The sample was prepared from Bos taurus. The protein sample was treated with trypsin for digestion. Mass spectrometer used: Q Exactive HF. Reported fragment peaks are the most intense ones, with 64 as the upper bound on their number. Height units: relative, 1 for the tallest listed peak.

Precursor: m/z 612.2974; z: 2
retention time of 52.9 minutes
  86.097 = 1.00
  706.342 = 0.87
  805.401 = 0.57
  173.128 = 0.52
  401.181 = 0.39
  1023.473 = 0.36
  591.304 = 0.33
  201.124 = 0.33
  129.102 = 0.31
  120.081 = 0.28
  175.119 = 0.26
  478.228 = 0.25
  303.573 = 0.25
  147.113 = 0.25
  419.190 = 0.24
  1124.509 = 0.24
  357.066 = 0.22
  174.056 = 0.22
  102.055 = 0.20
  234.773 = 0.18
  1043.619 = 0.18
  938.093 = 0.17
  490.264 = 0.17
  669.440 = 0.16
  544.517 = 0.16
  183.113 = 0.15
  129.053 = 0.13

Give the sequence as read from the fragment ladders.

Precursor m/z 612.2974 at 2+ works out to 1222.580 Da neutral mass.

The y ions, taken from the C-terminus, build up from water plus a proton (19.018):
y1 175.119: +156.101 = R
y 478.228: +303.109 = a stretch that the mass alone does not identify
y 591.304: +113.076 = L/I
y 706.342: +115.038 = D
y 805.401: +99.059 = V
y 1023.473: +218.072 = tentatively A + M(+15.99), or M + S, order unknown
y 1124.509: +101.036 = T
Spacing between the final y ion and MH+: 99.08 = V

b series | from N-terminus | start H+ (1.007):
b2 201.124: +200.117 = tentatively L/I + S, or T + V, order unknown
b 419.190: +218.066 = tentatively A + M(+15.99), or M + S, order unknown

So far the sequence reads VT[218.066 Da]VDL[303.109 Da]R, with masses in place of the unread parts. Each L may be isoleucine.

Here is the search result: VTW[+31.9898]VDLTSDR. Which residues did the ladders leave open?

218.066 = W[+31.9898] (calculated 218.069)
303.109 = TSD (calculated 303.107)
Calculated mass 1222.583 Da; observed 1222.580 Da.

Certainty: 0.90
Marked peaks:
86.10,L/I immonium
706.34,y6
805.40,y7
173.13,a2
401.18,b3-H2O
1023.47,y8
591.30,y5
201.12,b2
175.12,y1
478.23,y4
419.19,b3
1124.51,y9
183.11,b2-H2O